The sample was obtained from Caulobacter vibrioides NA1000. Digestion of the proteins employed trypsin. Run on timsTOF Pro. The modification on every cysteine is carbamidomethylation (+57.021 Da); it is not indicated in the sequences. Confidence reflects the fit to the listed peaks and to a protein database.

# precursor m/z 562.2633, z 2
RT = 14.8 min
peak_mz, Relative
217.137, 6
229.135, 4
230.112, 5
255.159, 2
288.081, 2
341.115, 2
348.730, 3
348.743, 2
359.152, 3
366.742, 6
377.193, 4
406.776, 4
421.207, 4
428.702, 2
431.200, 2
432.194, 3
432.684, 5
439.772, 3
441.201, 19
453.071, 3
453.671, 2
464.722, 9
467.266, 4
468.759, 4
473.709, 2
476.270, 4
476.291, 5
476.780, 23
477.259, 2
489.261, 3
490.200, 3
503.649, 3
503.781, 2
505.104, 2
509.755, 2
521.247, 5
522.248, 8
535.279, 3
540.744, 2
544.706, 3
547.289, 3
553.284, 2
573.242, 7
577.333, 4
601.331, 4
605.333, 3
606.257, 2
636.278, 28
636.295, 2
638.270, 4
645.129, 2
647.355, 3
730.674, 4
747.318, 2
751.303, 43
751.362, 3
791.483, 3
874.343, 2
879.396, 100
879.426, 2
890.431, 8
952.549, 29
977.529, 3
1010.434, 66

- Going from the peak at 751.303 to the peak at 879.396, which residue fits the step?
  With a residue mass of 128.095, lysine (K) matches the gap of 128.093.

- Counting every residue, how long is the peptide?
  It has 10 residues.

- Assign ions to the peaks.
  377.19: y(3) +MAR
521.25: y(5) +GS
636.28: y(6) +D
751.30: y(7) +D
879.40: y(8) +K
1010.43: y(9) +M
431.20: y(8)-H2O 2+
217.14: a(2)
288.08: int DDG
359.15: int KDD

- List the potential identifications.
  IMKDDGSMAR
Match probability: 99%

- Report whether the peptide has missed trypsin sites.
  It contains 1, located after K3.

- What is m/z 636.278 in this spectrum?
  m/z 636.278 is due to y(6), that is, the last 6 residues (DGSMAR), charge 1+.